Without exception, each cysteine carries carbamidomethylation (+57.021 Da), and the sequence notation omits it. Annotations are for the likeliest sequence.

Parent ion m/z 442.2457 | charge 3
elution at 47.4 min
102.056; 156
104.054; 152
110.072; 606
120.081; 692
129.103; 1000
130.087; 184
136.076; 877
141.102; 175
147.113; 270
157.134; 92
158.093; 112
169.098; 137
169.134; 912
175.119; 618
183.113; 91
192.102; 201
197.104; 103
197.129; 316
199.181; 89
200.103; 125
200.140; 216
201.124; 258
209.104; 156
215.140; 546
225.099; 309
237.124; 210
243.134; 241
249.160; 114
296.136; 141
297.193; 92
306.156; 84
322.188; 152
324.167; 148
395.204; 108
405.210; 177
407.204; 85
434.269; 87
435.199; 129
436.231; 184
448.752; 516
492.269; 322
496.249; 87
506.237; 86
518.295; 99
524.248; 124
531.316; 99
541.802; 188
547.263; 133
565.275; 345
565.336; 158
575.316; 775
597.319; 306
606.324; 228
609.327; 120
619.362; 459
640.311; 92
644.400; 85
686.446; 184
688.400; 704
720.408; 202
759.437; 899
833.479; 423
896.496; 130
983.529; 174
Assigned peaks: y7 759.437, y5 575.316, y6 688.400, y1 175.119, Imm-H 110.072, a2 215.140, y8(2+) 448.752, y9(2+) 492.269, y11-H2O(2+) 597.319, b2 243.134, y11(2+) 606.324, y10(2+) 541.802, y3 405.210, y9 983.529, Imm-E 102.056, int. HAL 322.188, int. VSH 324.167, int. SHA 296.136, y8 896.496, y1-NH3 158.093, int. VSHA 395.204, y4 518.295, int. VSH-H2O 306.156
What it could be:
1. IEVSHALGLTER	0.99
PTMs: none
Formula: C57H97N17O19
Theoretical neutral mass: 1323.7147 Da
Mass error: +0.5 ppm
Matched intensity: 43%
Backbone bonds with an ion: 10 of 11
Neutral mass: 1323.715 Da

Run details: Taxonomy: Homo sapiens. Experimental condition: material: bladder tissue; method: LC-MS/MS, Q Exactive HF. Protease for the digest: trypsin. Fragmentation was done with HCD.